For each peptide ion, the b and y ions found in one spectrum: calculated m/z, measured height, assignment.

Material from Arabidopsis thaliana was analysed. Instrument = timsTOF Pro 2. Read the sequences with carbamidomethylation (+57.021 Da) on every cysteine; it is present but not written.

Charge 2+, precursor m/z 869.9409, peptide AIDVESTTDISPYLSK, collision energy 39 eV
mz=1554.753 i=517 ann=y14
mz=1340.658 i=354 ann=y12
mz=1211.615 i=281 ann=y11
mz=1132.537 i=567 ann=b11
mz=1124.583 i=421 ann=y10
mz=1023.536 i=393 ann=y9
mz=932.421 i=348 ann=b9
mz=922.488 i=298 ann=y8
mz=807.461 i=404 ann=y7
mz=716.346 i=152 ann=b7
mz=694.377 i=808 ann=y6
mz=615.298 i=286 ann=b6
mz=607.345 i=999 ann=y5
mz=528.266 i=443 ann=b5
mz=399.224 i=612 ann=b4
mz=347.229 i=573 ann=y3
mz=300.155 i=836 ann=b3

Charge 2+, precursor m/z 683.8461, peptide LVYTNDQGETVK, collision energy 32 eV
mz=1154.532 i=358 ann=y10
mz=991.469 i=403 ann=y9
mz=891.421 i=57 ann=b8
mz=890.421 i=131 ann=y8
mz=776.378 i=545 ann=y7
mz=661.352 i=312 ann=y6
mz=591.314 i=999 ann=b5

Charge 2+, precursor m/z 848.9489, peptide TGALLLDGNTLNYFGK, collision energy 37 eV
mz=1550.785 i=488 ann=b15
mz=1354.700 i=368 ann=y12
mz=1241.616 i=451 ann=y11
mz=1183.632 i=999 ann=b12
mz=1128.532 i=293 ann=y10
mz=1013.505 i=285 ann=y9
mz=842.441 i=518 ann=y7
mz=684.393 i=511 ann=b7
mz=628.309 i=616 ann=y5
mz=514.266 i=413 ann=y4
mz=456.282 i=458 ann=b5

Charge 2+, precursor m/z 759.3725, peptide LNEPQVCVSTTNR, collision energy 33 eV
mz=1290.611 i=322 ann=y11
mz=1161.568 i=491 ann=y10
mz=1128.535 i=349 ann=b10
mz=1064.515 i=391 ann=y9
mz=940.456 i=476 ann=b8
mz=936.457 i=344 ann=y8
mz=841.387 i=328 ann=b7
mz=837.388 i=53 ann=y7
mz=677.358 i=344 ann=y6
mz=582.288 i=571 ann=b5
mz=578.289 i=529 ann=y5
mz=491.257 i=449 ann=y4
mz=357.177 i=999 ann=b3
mz=228.134 i=449 ann=b2

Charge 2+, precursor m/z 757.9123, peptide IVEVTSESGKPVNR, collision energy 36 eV
mz=1401.733 i=333 ann=y13
mz=1302.665 i=78 ann=y12
mz=1074.554 i=446 ann=y10
mz=973.506 i=517 ann=y9
mz=886.474 i=439 ann=y8
mz=845.425 i=581 ann=b8
mz=758.393 i=999 ann=b7
mz=757.432 i=283 ann=y7
mz=613.378 i=638 ann=y5
mz=485.283 i=142 ann=y4

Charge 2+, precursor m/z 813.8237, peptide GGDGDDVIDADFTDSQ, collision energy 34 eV
mz=1177.464 i=375 ann=b12
mz=1030.396 i=426 ann=b11
mz=1011.427 i=580 ann=y9
mz=915.369 i=353 ann=b10
mz=898.342 i=463 ann=y8
mz=844.332 i=676 ann=b9
mz=729.305 i=713 ann=b8
mz=712.278 i=771 ann=y6
mz=616.221 i=999 ann=b7
mz=517.153 i=492 ann=b6
mz=450.183 i=580 ann=y4

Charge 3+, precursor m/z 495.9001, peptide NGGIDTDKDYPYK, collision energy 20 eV
mz=1144.516 i=356 ann=y9
mz=813.414 i=324 ann=y6
mz=686.325 i=729 ann=y12^2
mz=685.319 i=448 ann=y5
mz=657.814 i=599 ann=y11^2
mz=629.304 i=999 ann=y10^2
mz=572.761 i=610 ann=y9^2
mz=570.292 i=254 ann=y4
mz=515.248 i=880 ann=y8^2
mz=407.229 i=675 ann=y3
mz=407.211 i=859 ann=y6^2
mz=310.176 i=389 ann=y2

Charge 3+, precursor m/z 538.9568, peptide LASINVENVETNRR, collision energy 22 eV
mz=1017.507 i=283 ann=y8
mz=751.390 i=735 ann=y13^2
mz=727.398 i=456 ann=b7
mz=720.876 i=255 ann=b13^2
mz=715.871 i=953 ann=y12^2
mz=672.355 i=607 ann=y11^2
mz=615.813 i=620 ann=y10^2
mz=558.791 i=999 ann=y9^2
mz=445.263 i=265 ann=y3
mz=385.245 i=420 ann=b4
mz=272.160 i=543 ann=b3

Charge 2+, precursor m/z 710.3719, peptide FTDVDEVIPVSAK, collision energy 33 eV
mz=1272.668 i=699 ann=y12
mz=1171.620 i=466 ann=y11
mz=957.525 i=649 ann=y9
mz=842.498 i=158 ann=y8
mz=713.456 i=366 ann=y7
mz=614.387 i=999 ann=y6
mz=501.303 i=924 ann=y5
mz=463.219 i=150 ann=b4
mz=364.150 i=533 ann=b3

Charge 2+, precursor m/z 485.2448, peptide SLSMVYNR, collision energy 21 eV
mz=769.366 i=999 ann=y6
mz=682.334 i=397 ann=y5
mz=551.294 i=287 ann=y4
mz=452.225 i=531 ann=y3
mz=419.196 i=555 ann=b4
mz=288.155 i=366 ann=b3

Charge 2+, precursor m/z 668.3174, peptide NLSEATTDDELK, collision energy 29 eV
mz=1108.500 i=889 ann=y10
mz=1021.468 i=533 ann=y9
mz=892.426 i=567 ann=y8
mz=821.389 i=999 ann=y7
mz=720.341 i=940 ann=y6
mz=619.293 i=593 ann=y5
mz=616.294 i=618 ann=b6
mz=515.246 i=677 ann=b5
mz=504.266 i=923 ann=y4
mz=228.134 i=779 ann=b2

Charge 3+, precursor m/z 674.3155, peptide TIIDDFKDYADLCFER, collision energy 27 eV
mz=1297.595 i=453 ann=b11
mz=1188.499 i=664 ann=y9
mz=910.409 i=379 ann=y7
mz=903.904 i=924 ann=y14^2
mz=847.362 i=571 ann=y13^2
mz=839.372 i=478 ann=y6
mz=789.848 i=999 ann=y12^2
mz=732.335 i=695 ann=y11^2
mz=724.345 i=490 ann=y5
mz=649.301 i=695 ann=b11^2
mz=611.261 i=472 ann=y4
mz=558.277 i=341 ann=b5
mz=451.230 i=565 ann=y3